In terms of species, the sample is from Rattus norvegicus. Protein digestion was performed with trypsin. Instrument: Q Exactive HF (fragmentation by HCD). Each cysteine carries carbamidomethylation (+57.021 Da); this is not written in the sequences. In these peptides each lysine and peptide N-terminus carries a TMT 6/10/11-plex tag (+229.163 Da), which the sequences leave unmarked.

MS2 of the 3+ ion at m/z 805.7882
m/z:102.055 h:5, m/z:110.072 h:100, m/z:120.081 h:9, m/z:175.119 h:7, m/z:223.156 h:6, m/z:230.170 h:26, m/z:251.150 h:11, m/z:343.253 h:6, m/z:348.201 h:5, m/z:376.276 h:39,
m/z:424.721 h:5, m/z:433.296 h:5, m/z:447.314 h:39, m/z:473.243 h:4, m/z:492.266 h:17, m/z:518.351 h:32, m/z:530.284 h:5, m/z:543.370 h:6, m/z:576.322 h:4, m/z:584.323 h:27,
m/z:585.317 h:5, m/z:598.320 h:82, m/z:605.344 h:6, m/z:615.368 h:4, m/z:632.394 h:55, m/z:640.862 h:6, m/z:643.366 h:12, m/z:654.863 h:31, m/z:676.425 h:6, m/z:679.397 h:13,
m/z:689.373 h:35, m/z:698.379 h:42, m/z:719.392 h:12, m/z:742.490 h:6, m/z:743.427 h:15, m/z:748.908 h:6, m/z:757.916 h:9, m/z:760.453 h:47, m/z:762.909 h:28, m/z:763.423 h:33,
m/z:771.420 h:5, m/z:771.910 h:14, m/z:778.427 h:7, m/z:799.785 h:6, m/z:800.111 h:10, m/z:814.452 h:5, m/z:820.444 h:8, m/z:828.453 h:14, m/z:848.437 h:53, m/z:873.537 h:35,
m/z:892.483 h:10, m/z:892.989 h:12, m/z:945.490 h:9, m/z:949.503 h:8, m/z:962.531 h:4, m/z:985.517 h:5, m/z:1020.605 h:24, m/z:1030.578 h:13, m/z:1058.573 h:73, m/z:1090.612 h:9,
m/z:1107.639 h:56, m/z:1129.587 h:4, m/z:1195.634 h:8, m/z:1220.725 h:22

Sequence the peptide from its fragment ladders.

Converting the precursor at m/z 805.7882 (3+) to neutral mass gives 2414.343 Da.

From the C-terminus, the y series, with water plus one proton (19.018) as its origin:
y1 376.276: +357.258 = K(+229.16)
y2 447.314: +71.038 = A
y3 518.351: +71.037 = A
y4 632.394: +114.043 = N
y5 760.453: +128.059 = Q
y6 873.537: +113.084 = L/I
y7 1020.605: +147.068 = F
y8 1107.639: +87.034 = S
y9 1220.725: +113.086 = L/I
From the final y ion to the full peptide (MH+): 1194.63 = a gap, left open

The b series goes from the N-terminus, and its starting value is a proton (1.007):
b2 492.266: +491.259 = a gap that fits D + F, or M + M, after taking off the terminal +229.16 (order open)
b4 719.392: +227.126 = a gap that fits A + R, or L/I + N, or Q + V (order open)
b5 848.437: +129.045 = E
b6 945.490: +97.053 = P
b7 1058.573: +113.083 = L/I
b8 1195.634: +137.061 = H

These singly charged ions give only part of the sequence: [491.259][227.126]EPLHLSFLQNAAK. Read L as L or I.

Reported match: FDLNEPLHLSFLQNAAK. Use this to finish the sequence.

491.259 Da is [TMT6plex]-FD, whose residues add up to 491.258.
227.126 Da is LN, whose residues add up to 227.127.
Peptide mass: 2414.336 Da (calculated).

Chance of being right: 0.99
Fragment annotation: 102.06 -> immonium E | 110.07 -> immonium H | 120.08 -> immonium F | 223.16 -> internal-LH-CO | 230.17 -> tag ion | 251.15 -> internal-LH | 348.20 -> internal-PLH | 376.28 -> y1 | 447.31 -> y2 | 492.27 -> b2 | 518.35 -> y3 | 598.32 -> b8++ | 615.37 -> y4-NH3 | 632.39 -> y4 | 654.86 -> b9++ | 679.40 -> y10++ | 689.37 -> b10-H2O++ | 698.38 -> b10++ | 719.39 -> b4 | 743.43 -> y5-NH3 | 760.45 -> y5 | 762.91 -> b11-H2O++ | 771.91 -> b11++ | 799.79 -> prec-H2O+++ | 800.11 -> prec-NH3+++ | 820.44 -> a5 | 828.45 -> b12++ | 848.44 -> b5 | 873.54 -> y6 | 892.48 -> b13++ | 892.99 -> b13++ M+1 | 945.49 -> b6 | 949.50 -> b14++ | 1020.61 -> y7 | 1030.58 -> a7 | 1058.57 -> b7 | 1090.61 -> y8-NH3 | 1107.64 -> y8 | 1195.63 -> b8 | 1220.73 -> y9